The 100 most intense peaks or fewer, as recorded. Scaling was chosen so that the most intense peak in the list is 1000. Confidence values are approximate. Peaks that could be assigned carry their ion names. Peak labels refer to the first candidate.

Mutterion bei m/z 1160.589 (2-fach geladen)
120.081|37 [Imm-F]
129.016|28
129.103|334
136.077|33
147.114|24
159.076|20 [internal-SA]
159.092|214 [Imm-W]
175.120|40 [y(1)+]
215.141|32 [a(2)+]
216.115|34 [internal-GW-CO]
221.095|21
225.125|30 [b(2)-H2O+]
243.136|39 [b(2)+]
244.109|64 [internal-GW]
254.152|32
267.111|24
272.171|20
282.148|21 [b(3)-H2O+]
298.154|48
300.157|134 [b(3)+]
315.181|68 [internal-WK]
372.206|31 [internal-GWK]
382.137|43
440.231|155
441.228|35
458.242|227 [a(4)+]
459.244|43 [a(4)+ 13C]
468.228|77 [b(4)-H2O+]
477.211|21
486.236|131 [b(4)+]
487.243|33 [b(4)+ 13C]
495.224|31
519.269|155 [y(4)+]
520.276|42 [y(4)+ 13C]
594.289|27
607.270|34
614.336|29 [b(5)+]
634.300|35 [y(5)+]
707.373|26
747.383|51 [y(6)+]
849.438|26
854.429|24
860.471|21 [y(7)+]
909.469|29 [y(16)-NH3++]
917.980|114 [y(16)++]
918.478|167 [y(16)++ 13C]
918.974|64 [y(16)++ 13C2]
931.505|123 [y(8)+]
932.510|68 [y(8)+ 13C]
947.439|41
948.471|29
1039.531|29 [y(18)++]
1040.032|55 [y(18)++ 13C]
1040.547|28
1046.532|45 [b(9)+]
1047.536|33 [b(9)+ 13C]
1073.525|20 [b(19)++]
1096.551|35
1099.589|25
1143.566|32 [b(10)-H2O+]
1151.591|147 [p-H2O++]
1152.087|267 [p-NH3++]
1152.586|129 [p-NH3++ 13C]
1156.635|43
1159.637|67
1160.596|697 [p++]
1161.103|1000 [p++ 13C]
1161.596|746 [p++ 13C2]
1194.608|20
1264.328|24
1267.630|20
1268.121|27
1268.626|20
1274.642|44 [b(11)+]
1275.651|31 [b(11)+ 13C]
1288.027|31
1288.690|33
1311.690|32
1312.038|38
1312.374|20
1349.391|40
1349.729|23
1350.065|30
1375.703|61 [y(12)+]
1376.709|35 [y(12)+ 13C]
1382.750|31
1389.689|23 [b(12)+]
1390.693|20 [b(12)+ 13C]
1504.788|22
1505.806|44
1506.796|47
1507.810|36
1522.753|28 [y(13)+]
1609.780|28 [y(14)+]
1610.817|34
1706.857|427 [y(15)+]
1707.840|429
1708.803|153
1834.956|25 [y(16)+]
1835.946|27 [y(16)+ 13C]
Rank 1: ELGWKPSFTDIDAIIDSAWR
Conf.: 99%
Chemical formula: C107H158N26O32; Share of listed intensity explained: 72%; Cleavages seen: 15 of 19; Neutral mass: 2319.163 Da; Residues the ladder does not order: E1-L2, D10-I11, S17-W19

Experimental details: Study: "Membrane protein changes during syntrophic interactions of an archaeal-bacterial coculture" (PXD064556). Species listed for the study: Nitratidesulfovibrio vulgaris str. Hildenborough and Methanococcus maripaludis S2. Conditions of this sample: material: whole cells; medium: CCMA medium, anaerobic, 37 °C; time: stationary phase. Proteins were digested with trypsin. Spectra were acquired by HCD fragmentation; the instrument was Orbitrap Exploris 480.